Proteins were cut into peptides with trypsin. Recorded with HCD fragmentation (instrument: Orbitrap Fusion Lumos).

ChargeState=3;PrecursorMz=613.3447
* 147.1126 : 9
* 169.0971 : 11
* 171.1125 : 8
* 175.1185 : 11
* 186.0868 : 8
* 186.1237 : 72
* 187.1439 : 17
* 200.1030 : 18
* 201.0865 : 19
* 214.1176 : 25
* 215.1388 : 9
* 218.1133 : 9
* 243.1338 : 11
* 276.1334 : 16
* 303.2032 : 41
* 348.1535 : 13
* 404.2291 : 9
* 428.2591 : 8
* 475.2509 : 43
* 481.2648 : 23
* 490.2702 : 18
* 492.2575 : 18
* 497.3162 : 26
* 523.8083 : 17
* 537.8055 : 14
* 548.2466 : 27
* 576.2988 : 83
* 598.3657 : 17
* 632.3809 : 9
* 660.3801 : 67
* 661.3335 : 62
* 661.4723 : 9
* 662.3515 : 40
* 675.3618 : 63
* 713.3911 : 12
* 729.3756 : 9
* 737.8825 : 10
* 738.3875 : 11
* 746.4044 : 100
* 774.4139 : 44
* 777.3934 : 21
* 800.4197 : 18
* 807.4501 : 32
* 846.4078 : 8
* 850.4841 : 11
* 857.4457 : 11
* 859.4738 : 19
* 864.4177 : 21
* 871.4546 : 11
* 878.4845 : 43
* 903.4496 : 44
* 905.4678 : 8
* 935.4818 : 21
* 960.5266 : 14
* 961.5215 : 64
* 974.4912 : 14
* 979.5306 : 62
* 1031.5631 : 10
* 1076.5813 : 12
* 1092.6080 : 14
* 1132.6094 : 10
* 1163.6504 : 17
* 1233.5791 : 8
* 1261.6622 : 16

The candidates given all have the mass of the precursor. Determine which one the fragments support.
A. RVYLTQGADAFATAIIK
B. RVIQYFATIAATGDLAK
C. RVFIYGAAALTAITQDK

Answer: B
The matched b and y ions number 2 for A, 15 for B and 8 for C.

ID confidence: high
Ion assignments: 147.1126 (y1) | 187.1439 (int TI-CO) | 215.1388 (int TI) | 243.1338 (y5-H2O++) | 404.2291 (b6++) | 481.2648 (b8-H2O++) | 490.2702 (b8++) | 497.3162 (b4) | 537.8055 (b9-H2O++) | 632.3809 (a5) | 660.3801 (b5) | 662.3515 (y13-H2O++) | 675.3618 (y7) | 729.3756 (y8-NH3) | 746.4044 (y8) | 807.4501 (b6) | 850.4841 (a7) | 859.4738 (y9) | 878.4845 (b7) | 960.5266 (y10) | 961.5215 (b8-H2O) | 979.5306 (b8) | 1031.5631 (y11) | 1092.6080 (b9) | 1163.6504 (b10)